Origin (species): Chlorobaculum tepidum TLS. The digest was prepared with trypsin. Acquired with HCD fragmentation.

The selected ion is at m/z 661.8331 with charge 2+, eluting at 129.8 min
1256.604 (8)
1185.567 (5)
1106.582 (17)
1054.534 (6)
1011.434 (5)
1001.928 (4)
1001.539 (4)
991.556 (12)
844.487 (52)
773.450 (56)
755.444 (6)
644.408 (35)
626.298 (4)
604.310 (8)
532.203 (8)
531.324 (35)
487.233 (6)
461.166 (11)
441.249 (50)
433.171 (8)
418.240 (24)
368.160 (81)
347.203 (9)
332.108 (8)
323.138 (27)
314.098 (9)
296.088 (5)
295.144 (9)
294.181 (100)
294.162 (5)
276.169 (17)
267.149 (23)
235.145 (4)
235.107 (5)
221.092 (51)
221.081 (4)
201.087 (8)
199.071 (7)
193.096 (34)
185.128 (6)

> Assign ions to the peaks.
y_7+ 773.450, y_8+ 844.487, y_6+ 644.408, y_5+ 531.324, y_4+ 418.240, y_2+ 276.169, y_10+ 1106.582, y_9+ 991.556, b_4-H2O+ 461.166, y_3+ 347.203, b_3-H2O+ 314.098, b_3+ 332.108, b_5-H2O+ 532.203, b_2-H2O+ 199.071, y_7-H2O+ 755.444

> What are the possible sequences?
ESDFAEIIAATR
Reliability: 99%

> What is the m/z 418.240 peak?
The peak at m/z 418.240 comes from y_4+, that is, the last 4 residues (AATR), charge 1+.

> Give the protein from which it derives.
Alcohol dehydrogenase, iron-containing (CT0951, Q8KDU3), residues 351 to 362.